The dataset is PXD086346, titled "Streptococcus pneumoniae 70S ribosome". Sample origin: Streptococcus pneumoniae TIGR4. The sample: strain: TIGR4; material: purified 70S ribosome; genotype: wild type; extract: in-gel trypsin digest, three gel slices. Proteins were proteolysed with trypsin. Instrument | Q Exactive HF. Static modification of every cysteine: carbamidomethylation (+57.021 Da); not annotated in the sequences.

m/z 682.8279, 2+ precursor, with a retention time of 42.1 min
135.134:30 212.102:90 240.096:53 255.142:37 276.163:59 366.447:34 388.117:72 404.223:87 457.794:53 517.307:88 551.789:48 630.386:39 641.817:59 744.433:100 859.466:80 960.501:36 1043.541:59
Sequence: QEM[+15.9949]TDNLLQTR, 99%
Monoisotopic mass: 1363.6402 Da | Mass error: +0.8 ppm | Explained intensity: 66% | Cleavages seen: 7 of 10 | From protein: Competence-induced protein Ccs50 (ccs50, A0A0H2URR5) | Species: Streptococcus pneumoniae | Neutral mass: 1363.641 Da | Order not fixed by the main ion series: Q1-M3, T10-R11
Fragment ions:
- b2-H2O, 240.096
- y2, 276.163
- b3-NH3, 388.117
- y3, 404.223
- y4, 517.307
- y5, 630.386
- y6, 744.433
- y7, 859.466
- y8, 960.501
- y9-CH4SO, 1043.541